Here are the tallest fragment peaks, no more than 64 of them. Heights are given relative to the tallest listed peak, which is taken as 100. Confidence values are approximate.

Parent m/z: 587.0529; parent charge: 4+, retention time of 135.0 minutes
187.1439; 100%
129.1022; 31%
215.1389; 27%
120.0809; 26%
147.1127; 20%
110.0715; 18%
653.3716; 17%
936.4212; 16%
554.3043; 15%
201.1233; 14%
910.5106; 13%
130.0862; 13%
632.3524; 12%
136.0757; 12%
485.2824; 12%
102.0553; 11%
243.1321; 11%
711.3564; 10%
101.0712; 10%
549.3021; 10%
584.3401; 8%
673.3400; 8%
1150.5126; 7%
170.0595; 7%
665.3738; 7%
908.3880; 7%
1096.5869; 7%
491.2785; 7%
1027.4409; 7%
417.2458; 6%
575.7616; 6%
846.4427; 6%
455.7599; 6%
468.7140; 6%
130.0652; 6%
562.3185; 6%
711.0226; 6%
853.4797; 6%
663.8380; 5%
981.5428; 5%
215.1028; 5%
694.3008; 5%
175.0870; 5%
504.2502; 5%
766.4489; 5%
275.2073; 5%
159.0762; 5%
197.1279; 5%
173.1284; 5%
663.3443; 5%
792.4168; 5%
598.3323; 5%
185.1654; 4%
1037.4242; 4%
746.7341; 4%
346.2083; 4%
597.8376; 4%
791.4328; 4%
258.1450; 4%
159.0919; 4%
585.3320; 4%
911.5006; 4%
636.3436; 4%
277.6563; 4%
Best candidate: TILEMRYGADVDAGSIVHAAQK (0.99)
Modifications: none; Molecular formula: C101H165N29O33S; Calculated monoisotopic mass: 2344.1845 Da; Precursor mass error: -0.9 ppm; Bond coverage: 13 of 21
Labelled peaks: 187.1439 = a2, 129.1022 = y1-H2O, 215.1389 = b2, 147.1127 = y1, 110.0715 = immonium H, 653.3716 = y6, 554.3043 = y5, 201.1233 = internal SI, 910.5106 = y9, 130.0862 = y1-NH3, 136.0757 = immonium Y, 102.0553 = immonium E, 243.1321 = internal LE, 711.3564 = y15-NH3(2+), 101.0712 = immonium Q, 673.3400 = y19(3+), 1096.5869 = y11, 491.2785 = y10(2+), 417.2458 = y4, 455.7599 = y9(2+), 711.0226 = y20(3+), 853.4797 = y8, 981.5428 = y10, 215.1028 = internal DV, 766.4489 = y7, 197.1279 = b2-H2O, 173.1284 = internal SI-CO, 598.3323 = y12(2+), 346.2083 = y3, 258.1450 = y2-NH3, 636.3436 = y6-NH3, 277.6563 = y5(2+)

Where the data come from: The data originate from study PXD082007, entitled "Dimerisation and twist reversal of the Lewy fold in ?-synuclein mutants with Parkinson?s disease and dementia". Taxon: Homo sapiens. Recorded for this sample: material: brain; extract: sarkosyl-insoluble fraction; clinical group: Parkinson's disease; method: label-free LC-MS/MS, Q Exactive Plus. Digestion was done with trypsin. The data were collected using HCD fragmentation.